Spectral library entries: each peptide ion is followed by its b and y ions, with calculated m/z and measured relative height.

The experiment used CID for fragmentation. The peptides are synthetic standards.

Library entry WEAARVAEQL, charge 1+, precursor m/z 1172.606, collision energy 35
#1 {387.166, 211} "b3"
#2 {389.203, 39} "y3"
#3 {458.203, 102} "b4"
#4 {460.240, 7} "y4"
#5 {559.309, 32} "y5"
#6 {614.305, 1569} "b5"
#7 {713.373, 413} "b6"
#8 {715.410, 500} "y6"
#9 {784.410, 996} "b7"
#10 {786.447, 522} "y7"
#11 {857.484, 10000} "y8"
#12 {913.453, 9824} "b8"
#13 {986.527, 86} "y9"
#14 {1041.511, 2803} "b9"

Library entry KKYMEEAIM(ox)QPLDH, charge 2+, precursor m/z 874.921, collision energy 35
#1 {257.197, 262} "b2"
#2 {271.104, 847} "y2"
#3 {384.188, 276} "y3"
#4 {420.261, 531} "b3"
#5 {435.213, 52} "y7 2+"
#6 {481.241, 5215} "y4"
#7 {497.257, 64} "b8 2+"
#8 {535.253, 111} "y9 2+"
#9 {551.301, 817} "b4"
#10 {609.299, 579} "y5"
#11 {634.804, 142} "b10 2+"
#12 {665.294, 101} "y11 2+"
#13 {680.344, 1853} "b5"
#14 {683.331, 101} "b11 2+"
#15 {739.873, 402} "b12 2+"
#16 {746.826, 212} "y12 2+"
#17 {756.334, 3704} "y6"
#18 {797.386, 10000} "b13 2+"
#19 {809.386, 2810} "b6"
#20 {810.873, 4756} "y13 2+"
#21 {869.419, 116} "y7"
#22 {880.423, 676} "b7"
#23 {940.456, 2922} "y8"
#24 {993.507, 4373} "b8"
#25 {1069.498, 2073} "y9"
#26 {1140.543, 2344} "b9"
#27 {1198.541, 1281} "y10"
#28 {1268.601, 4475} "b10"
#29 {1329.581, 1274} "y11"
#30 {1365.654, 61} "b11"
#31 {1478.738, 1176} "b12"
#32 {1492.645, 2444} "y12"
#33 {1593.765, 3635} "b13"
#34 {1620.740, 91} "y13"

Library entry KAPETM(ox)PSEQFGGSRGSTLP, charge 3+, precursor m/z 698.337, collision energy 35
#1 {229.155, 73} "y2"
#2 {297.192, 12} "b3"
#3 {330.202, 25} "y3"
#4 {359.198, 23} "y7 2+"
#5 {386.189, 13} "b7 2+"
#6 {416.220, 6} "y9 2+"
#7 {417.234, 26} "y4"
#8 {426.235, 18} "b4"
#9 {429.705, 21} "b8 2+"
#10 {474.256, 32} "y5"
#11 {489.754, 69} "y10 2+"
#12 {494.226, 37} "b9 2+"
#13 {527.282, 51} "b5"
#14 {553.783, 60} "y11 2+"
#15 {558.255, 144} "b10 2+"
#16 {618.304, 92} "y12 2+"
#17 {630.357, 80} "y6"
#18 {631.790, 514} "b11 2+"
#19 {660.300, 1112} "b12 2+"
#20 {661.820, 146} "y13 2+"
#21 {674.318, 284} "b6"
#22 {688.811, 646} "b13 2+"
#23 {710.347, 142} "y14 2+"
#24 {717.389, 55} "y7"
#25 {771.371, 8} "b7"
#26 {774.410, 140} "y8"
#27 {810.378, 238} "b15 2+"
#28 {831.432, 299} "y9"
#29 {834.388, 68} "y16 2+"
#30 {838.888, 78} "b16 2+"
#31 {858.403, 35} "b8"
#32 {882.404, 463} "b17 2+"
#33 {898.910, 38} "y17 2+"
#34 {932.928, 2235} "b18 2+"
#35 {947.436, 64} "y18 2+"
#36 {978.500, 80} "y10"
#37 {982.955, 335} "y19 2+"
#38 {987.445, 64} "b9"
#39 {989.470, 10000} "b19 2+"
#40 {1106.559, 24} "y11"
#41 {1115.504, 25} "b10"
#42 {1235.601, 4} "y12"
#43 {1262.572, 18} "b11"

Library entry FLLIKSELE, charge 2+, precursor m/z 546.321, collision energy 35
#1 {261.145, 4619} "y2"
#2 {261.160, 4619} "b2"
#3 {303.161, 1} "y5 2+"
#4 {308.215, 1} "b5 2+"
#5 {359.703, 2} "y6 2+"
#6 {374.244, 1951} "b3"
#7 {390.187, 27} "y3"
#8 {416.245, 414} "y7 2+"
#9 {416.252, 414} "b7 2+"
#10 {472.787, 242} "y8 2+"
#11 {472.794, 242} "b8 2+"
#12 {477.219, 335} "y4"
#13 {487.328, 1092} "b4"
#14 {605.314, 2568} "y5"
#15 {615.423, 183} "b5"
#16 {702.455, 64} "b6"
#17 {718.398, 4236} "y6"
#18 {831.482, 10000} "y7"
#19 {831.497, 10000} "b7"
#20 {944.566, 2273} "y8"
#21 {944.582, 2273} "b8"

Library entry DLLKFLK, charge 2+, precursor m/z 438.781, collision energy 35
#1 {147.113, 1172} "y1"
#2 {229.118, 2559} "b2"
#3 {260.197, 459} "y2"
#4 {268.184, 55} "y4 2+"
#5 {309.186, 84} "b5 2+"
#6 {324.726, 793} "y5 2+"
#7 {342.202, 721} "b3"
#8 {365.729, 84} "b6 2+"
#9 {381.268, 10000} "y6 2+"
#10 {407.265, 3674} "y3"
#11 {470.297, 457} "b4"
#12 {535.360, 3872} "y4"
#13 {617.366, 819} "b5"
#14 {648.444, 8867} "y5"
#15 {730.450, 3218} "b6"
#16 {761.528, 198} "y6"

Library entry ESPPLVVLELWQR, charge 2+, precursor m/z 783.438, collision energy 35
#1 {303.178, 222} "y2"
#2 {314.135, 4} "b3"
#3 {411.187, 14} "b4"
#4 {472.272, 25} "y7 2+"
#5 {489.257, 828} "y3"
#6 {524.271, 133} "b5"
#7 {578.348, 17} "y9 2+"
#8 {602.341, 561} "y4"
#9 {623.340, 504} "b6"
#10 {626.874, 2} "y10 2+"
#11 {675.401, 10000} "y11 2+"
#12 {718.917, 66} "y12 2+"
#13 {722.408, 374} "b7"
#14 {731.383, 863} "y5"
#15 {835.492, 260} "b8"
#16 {844.468, 1442} "y6"
#17 {943.536, 2330} "y7"
#18 {964.535, 191} "b9"
#19 {1042.604, 549} "y8"
#20 {1077.619, 403} "b10"
#21 {1155.688, 46} "y9"
#22 {1252.741, 203} "y10"
#23 {1263.698, 146} "b11"
#24 {1349.794, 80} "y11"
#25 {1391.757, 110} "b12"

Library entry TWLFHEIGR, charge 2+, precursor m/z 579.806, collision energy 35
#1 {175.119, 143} "y1"
#2 {232.140, 642} "y2"
#3 {288.134, 6499} "b2"
#4 {306.167, 1431} "y5 2+"
#5 {343.176, 5} "b5 2+"
#6 {345.224, 1613} "y3"
#7 {379.701, 1050} "y6 2+"
#8 {401.218, 2830} "b3"
#9 {436.243, 6055} "y7 2+"
#10 {464.240, 78} "b7 2+"
#11 {474.267, 2859} "y4"
#12 {529.283, 1853} "y8 2+"
#13 {548.287, 600} "b4"
#14 {611.326, 7188} "y5"
#15 {685.346, 1092} "b5"
#16 {758.394, 10000} "y6"
#17 {814.388, 1248} "b6"
#18 {871.478, 9751} "y7"
#19 {927.472, 801} "b7"
#20 {984.494, 286} "b8"
#21 {1057.558, 39} "y8"

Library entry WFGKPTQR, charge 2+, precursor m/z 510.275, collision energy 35
#1 {175.119, 238} "y1"
#2 {251.143, 20} "y4 2+"
#3 {260.139, 90} "b4 2+"
#4 {303.178, 90} "y2"
#5 {315.190, 104} "y5 2+"
#6 {334.155, 638} "b2"
#7 {343.701, 551} "y6 2+"
#8 {359.190, 32} "b6 2+"
#9 {391.176, 372} "b3"
#10 {404.225, 76} "y3"
#11 {417.235, 940} "y7 2+"
#12 {423.219, 197} "b7 2+"
#13 {501.278, 10000} "y4"
#14 {519.271, 189} "b4"
#15 {616.324, 43} "b5"
#16 {629.373, 386} "y5"
#17 {686.394, 3821} "y6"
#18 {717.372, 50} "b6"
#19 {833.463, 247} "y7"
#20 {845.430, 164} "b7"